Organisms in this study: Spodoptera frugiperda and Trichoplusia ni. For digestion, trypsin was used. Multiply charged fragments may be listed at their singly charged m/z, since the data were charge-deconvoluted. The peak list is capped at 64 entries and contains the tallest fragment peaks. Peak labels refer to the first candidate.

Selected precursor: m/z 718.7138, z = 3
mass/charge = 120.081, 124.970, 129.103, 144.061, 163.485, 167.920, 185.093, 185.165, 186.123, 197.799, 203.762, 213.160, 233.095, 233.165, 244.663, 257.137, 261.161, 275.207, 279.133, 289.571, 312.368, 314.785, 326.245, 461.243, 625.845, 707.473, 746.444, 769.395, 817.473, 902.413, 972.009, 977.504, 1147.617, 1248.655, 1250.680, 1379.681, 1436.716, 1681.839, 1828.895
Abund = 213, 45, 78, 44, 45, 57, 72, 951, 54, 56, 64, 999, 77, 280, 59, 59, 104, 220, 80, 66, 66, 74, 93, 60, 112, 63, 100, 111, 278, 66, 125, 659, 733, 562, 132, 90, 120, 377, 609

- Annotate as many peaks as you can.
  y2 at 275.21, y7 at 746.44, y8 at 817.47, y9 at 977.50, y11 at 1147.62, y12 at 1248.66, y13 at 1379.68, y14 at 1436.72, y15++ at 769.40, y17 at 1681.84, y18 at 1828.90, b2 at 213.16, b3 at 326.25, y1-H2O at 129.10, a2 at 185.17, internal MT at 233.10, internal IF-CO at 233.17, internal IF at 261.16, imm F at 120.08

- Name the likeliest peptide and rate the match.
  #1 IVIFGSTGMTGLC(+57.02)ATEAAVKK 99%

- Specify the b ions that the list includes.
  b2 and b3.